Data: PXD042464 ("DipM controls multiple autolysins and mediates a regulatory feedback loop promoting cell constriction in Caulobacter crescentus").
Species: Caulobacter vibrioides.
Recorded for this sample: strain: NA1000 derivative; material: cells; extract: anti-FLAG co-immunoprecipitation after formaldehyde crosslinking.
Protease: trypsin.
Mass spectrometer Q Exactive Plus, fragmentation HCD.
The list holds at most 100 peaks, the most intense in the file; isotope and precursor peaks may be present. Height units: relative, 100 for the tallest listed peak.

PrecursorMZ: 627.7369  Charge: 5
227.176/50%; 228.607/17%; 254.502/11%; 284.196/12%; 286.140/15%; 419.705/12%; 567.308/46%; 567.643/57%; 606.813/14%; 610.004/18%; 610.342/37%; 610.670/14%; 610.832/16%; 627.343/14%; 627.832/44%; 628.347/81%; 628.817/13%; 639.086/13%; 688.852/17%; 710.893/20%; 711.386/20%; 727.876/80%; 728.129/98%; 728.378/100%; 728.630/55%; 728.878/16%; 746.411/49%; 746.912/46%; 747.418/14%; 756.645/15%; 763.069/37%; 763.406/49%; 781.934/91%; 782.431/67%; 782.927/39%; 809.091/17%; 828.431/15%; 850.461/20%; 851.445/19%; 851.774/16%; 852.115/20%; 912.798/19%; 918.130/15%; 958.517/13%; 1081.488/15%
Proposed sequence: LIGVEAAGHGVSTDKHAASLTGGRPGVLHGNR - 90%
Modifications: none
Calculated mass: 3133.6493 Da
Error: -0.4 ppm
Share of listed intensity explained: 51%
Cleavages seen: 11 of 31
From protein: Tryptophan synthase beta chain (trpB, P12290)
Protein positions: 264-295
Peaks accounted for:
610.832,y12++
710.893,y14++
746.411,y15++
781.934,y16++
850.461,y17++
567.308,y17+++
610.004,y18+++
763.069,y23+++
851.445,y26+++
918.130,y28+++
227.176,b2
284.196,b3
286.140,internal GVE
567.643,y17+++ isotope
610.342,y18+++ isotope
746.912,y15++ isotope
747.418,y15++ 2nd isotope
763.406,y23+++ isotope
782.431,y16++ isotope
782.927,y16++ 2nd isotope
851.774,y26+++ isotope
852.115,y26+++ 2nd isotope